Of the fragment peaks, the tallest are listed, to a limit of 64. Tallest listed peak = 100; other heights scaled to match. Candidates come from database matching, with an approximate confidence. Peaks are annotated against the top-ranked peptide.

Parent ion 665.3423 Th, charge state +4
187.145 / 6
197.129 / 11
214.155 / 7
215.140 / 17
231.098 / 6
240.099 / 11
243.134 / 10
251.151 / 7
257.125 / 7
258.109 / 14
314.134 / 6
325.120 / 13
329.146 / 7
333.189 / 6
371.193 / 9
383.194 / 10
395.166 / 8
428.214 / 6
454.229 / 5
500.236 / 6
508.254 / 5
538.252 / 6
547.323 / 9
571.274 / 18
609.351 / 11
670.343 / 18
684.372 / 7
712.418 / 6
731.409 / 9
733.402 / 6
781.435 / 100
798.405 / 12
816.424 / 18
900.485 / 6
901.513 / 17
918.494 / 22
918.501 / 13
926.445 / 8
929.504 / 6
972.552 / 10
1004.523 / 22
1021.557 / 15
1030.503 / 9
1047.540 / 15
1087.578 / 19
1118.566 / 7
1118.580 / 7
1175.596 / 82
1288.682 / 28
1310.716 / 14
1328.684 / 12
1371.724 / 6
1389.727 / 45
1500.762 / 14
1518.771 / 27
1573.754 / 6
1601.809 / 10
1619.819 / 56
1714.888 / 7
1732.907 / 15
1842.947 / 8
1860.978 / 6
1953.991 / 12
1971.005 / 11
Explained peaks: 333.189 -> y3; 547.323 -> y5; 781.435 -> y7; 918.494 -> y8; 1047.540 -> y9; 1118.566 -> y10; 1175.596 -> y11; 1288.682 -> y12; 1389.727 -> y13; 1518.771 -> y14; 1619.819 -> y15; 1732.907 -> y16; 1860.978 -> y17; 243.134 -> b2; 371.193 -> b3; 500.236 -> b4; 571.274 -> b5; 670.343 -> b6; 798.405 -> b7; 900.485 -> y8-H2O; 1030.503 -> y9-NH3; 1371.724 -> y13-H2O; 1500.762 -> y14-H2O; 1601.809 -> y15-H2O; 1714.888 -> y16-H2O; 1842.947 -> y17-H2O; 1971.005 -> y18-H2O; 215.140 -> a2; 231.098 -> int TE; 240.099 -> int EQ-H2O; 257.125 -> int QQ; 258.109 -> int EQ; 329.146 -> int QEA; 395.166 -> int GAEH; 428.214 -> int QEAV
Peptide: LEQEAVQQLTETLGAEHPHTLSAR (confidence 99%)
Modified residues: none
Intensity explained: 68%
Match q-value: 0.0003
Protein: NB-ARC domain protein (SRIMR7_12925, A0ABY3YYC4)
Position in protein: 964-987
Protein's organism: Streptomyces rimosus
Residues the ladder does not order: L1-E2, P18-H19, T20-L21, S22-R24

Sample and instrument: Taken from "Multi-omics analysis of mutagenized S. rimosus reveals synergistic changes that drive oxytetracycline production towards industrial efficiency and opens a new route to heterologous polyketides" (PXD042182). Sample species: Streptomyces rimosus subsp. rimosus. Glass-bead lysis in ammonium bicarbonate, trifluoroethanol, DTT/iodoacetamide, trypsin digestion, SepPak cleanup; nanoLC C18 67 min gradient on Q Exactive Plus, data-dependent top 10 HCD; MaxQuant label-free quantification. The sample: material: cells. The digesting enzyme was trypsin. Peaks come from MaxQuant's processed lists, in which most multiply charged fragments are given as 1+.